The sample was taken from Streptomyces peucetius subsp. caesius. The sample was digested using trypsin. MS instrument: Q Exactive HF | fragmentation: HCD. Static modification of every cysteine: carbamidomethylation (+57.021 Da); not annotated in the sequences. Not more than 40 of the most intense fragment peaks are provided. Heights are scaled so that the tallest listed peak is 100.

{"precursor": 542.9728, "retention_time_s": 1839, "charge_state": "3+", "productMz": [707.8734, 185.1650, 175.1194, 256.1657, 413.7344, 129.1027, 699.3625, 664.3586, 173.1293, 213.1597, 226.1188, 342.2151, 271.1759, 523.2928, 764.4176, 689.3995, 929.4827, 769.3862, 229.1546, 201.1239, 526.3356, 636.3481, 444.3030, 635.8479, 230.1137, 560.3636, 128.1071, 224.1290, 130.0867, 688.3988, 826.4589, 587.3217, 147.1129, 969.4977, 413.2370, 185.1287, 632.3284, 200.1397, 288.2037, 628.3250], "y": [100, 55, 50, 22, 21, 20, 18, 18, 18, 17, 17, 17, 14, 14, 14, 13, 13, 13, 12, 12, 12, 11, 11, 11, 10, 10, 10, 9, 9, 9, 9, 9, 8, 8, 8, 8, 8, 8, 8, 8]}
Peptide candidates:
1. VLSGPQVTATNDRLR (0.99)
Molecular formula: C68H119N23O23 | Calculated monoisotopic mass: 1625.8849 Da | Mass error: +7.2 ppm | Explained intensity: 62% | Backbone bonds with an ion: 9 of 14 | Neutral mass: 1625.897 Da | Order not fixed by the main ion series: V7-D12
Fragment ions:
| m/z | ion |
|---|---|
| 175.1194 | y1 |
| 288.2037 | y2 |
| 444.3030 | y3 |
| 523.2928 | y9++ |
| 587.3217 | y10++ |
| 635.8479 | y11++ |
| 664.3586 | y12++ |
| 707.8734 | y13++ |
| 764.4176 | y14++ |
| 213.1597 | b2 |
| 271.1759 | y2-NH3 |
| 929.4827 | y8-NH3 |
| 699.3625 | y13-NH3++ |
| 185.1650 | a2 |
| 173.1293 | internal-LS-CO |
| 201.1239 | internal-LS |
| 226.1188 | internal-PQ |
| 636.3481 | y11++ M+1 |